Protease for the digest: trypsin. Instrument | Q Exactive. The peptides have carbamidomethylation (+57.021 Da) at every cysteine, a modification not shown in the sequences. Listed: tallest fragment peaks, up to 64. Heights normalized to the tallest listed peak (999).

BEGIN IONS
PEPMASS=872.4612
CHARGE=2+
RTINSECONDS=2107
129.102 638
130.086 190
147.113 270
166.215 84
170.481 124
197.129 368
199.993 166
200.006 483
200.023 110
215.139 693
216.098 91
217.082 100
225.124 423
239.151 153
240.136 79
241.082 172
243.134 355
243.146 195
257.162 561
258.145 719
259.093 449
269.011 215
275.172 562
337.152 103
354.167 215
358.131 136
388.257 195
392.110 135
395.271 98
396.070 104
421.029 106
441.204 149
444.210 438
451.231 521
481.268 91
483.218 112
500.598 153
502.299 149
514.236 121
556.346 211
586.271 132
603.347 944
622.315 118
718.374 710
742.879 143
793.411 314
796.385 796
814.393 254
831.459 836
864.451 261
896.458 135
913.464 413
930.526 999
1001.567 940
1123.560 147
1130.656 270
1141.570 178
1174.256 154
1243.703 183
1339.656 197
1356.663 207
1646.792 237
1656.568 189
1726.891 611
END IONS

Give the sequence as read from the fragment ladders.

The uncharged mass of the precursor at m/z 872.4612 (2+) is 1742.908 Da.

y ions read from the C-terminal end; the starting point is water plus a proton (19.018):
y1 147.113: +128.095 = K
y2 275.172: +128.059 = Q
y3 388.257: +113.085 = L/I
y4 502.299: +114.042 = N
y5 603.347: +101.048 = T
y6 718.374: +115.027 = D
y7 831.459: +113.085 = L/I
y8 930.526: +99.067 = V
y9 1001.567: +71.041 = A
y11 1243.703: +242.136 = possibly E + L/I, or K + N (order not shown)
Spacing between the final y ion and MH+: 500.21 = a stretch of undetermined residues

Reading the b ions from the N-terminus, with a proton (1.007) as the start:
b2 243.134: +242.127 = possibly E + L/I, or K + N (order not shown)
b 814.393: +571.259 = a stretch of undetermined residues
b 913.464: +99.071 = V
b 1141.570: +228.106 = possibly D + L/I, or E + V, or M + P (order not shown)
b 1356.663: +215.093 = possibly N + T, or Q + S (order not shown)
Gap from the last b ion to MH+ - H2O: 369.24 = a stretch of undetermined residues

Joining the ladders at b 243.134 and y 1243.703: 258.09 = a gap consistent with E + E

Sequence with mass gaps: [gap 242.127][gap 258.09][gap 242.136]AVLDTNLQK. L = Leu or Ile.

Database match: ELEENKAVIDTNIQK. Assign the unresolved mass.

EL accounts for the 242.127 gap (calc. 242.127).
EE accounts for the 258.09 gap (calc. 258.085).
NK accounts for the 242.136 gap (calc. 242.138).
Peptide mass: 1742.905 Da (calculated).

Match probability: 0.99
Peak annotations: {"y1-H2O": 129.102, "y1-NH3": 130.086, "y1": 147.113, "a2": 215.139, "internal-TN": 216.098, "internal-DT": 217.082, "b2-H2O": 225.124, "internal-EE-H2O": 241.082, "b2": 243.134, "internal-NK": 243.146, "y2-H2O": 257.162, "y2-NH3": 258.145, "internal-EE": 259.093, "y2": 275.172, "b3-H2O": 354.167, "y3": 388.257, "internal-IDTN": 444.210, "y4": 502.299, "y5": 603.347, "y6": 718.374, "y13-NH3²⁺": 742.879, "b7-H2O": 796.385, "b7": 814.393, "y7": 831.459, "b8": 913.464, "y8": 930.526, "y9": 1001.567, "b10-H2O": 1123.560, "b10": 1141.570, "y11": 1243.703, "b12": 1356.663}